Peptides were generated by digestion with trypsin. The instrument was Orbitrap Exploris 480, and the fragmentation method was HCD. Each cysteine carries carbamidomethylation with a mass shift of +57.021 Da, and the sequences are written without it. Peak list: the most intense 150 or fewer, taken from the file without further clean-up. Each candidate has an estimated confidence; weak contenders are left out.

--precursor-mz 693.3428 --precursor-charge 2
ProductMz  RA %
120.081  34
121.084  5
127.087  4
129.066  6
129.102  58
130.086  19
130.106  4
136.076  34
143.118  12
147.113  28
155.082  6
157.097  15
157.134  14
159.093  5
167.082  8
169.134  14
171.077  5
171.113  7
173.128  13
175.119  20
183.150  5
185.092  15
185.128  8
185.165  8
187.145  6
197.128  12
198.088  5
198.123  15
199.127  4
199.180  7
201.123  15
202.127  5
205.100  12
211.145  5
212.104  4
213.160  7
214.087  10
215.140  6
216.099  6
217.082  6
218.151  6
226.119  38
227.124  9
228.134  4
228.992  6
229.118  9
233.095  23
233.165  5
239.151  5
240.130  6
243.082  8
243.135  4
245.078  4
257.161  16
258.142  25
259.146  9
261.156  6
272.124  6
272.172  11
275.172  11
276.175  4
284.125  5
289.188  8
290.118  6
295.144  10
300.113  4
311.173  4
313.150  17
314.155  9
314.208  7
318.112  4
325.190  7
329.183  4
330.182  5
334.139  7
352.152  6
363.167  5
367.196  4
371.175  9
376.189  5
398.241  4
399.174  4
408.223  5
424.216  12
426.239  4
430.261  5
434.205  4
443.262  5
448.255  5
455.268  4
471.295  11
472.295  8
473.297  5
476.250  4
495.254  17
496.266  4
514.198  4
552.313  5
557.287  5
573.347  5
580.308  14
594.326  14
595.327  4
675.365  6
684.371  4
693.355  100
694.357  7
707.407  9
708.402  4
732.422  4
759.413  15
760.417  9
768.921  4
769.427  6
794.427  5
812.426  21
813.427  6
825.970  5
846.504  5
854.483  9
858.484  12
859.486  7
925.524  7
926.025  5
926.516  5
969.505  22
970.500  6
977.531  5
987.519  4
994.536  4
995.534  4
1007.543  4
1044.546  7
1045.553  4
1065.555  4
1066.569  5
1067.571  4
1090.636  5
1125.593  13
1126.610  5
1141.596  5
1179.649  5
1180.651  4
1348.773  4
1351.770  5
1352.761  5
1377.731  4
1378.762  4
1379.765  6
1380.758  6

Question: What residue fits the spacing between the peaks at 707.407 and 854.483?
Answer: gap=147.076; residue=phenylalanine (F); residue mass=147.068

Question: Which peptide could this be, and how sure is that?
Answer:
1. EMGVDFLVAGGYK	confident

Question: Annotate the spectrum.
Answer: y1-H2O = 129.102; Imm-Y = 136.076; Imm-F = 120.081; y1 = 147.113; a2 = 233.095; y9 = 969.505; y1-NH3 = 130.086; y5 = 495.254; y6 = 594.326; y11 = 1125.593; y4 = 424.216; y8 = 854.483; y7 = 707.407; b2-H2O = 243.082; y9 isotope = 970.500; internal GVD = 272.124; a3 = 290.118; Imm-F isotope = 121.084; internal DFL = 376.189; y1-H2O isotope = 130.106; b5-H2O = 514.198; b4-H2O = 399.174; y3 = 367.196; internal VAG = 228.134; y6 isotope = 595.327; b3 = 318.112; y9-H2O^2+ = 476.250

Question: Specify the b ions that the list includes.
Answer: b3.

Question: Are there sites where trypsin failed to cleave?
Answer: Missed sites: 0.

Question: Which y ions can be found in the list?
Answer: y1, y3, y4, y5, y6, y7, y8, y9 and y11.

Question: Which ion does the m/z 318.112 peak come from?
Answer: Identity of m/z 318.112: b3 - the first 3 residues (EMG), charge 1+.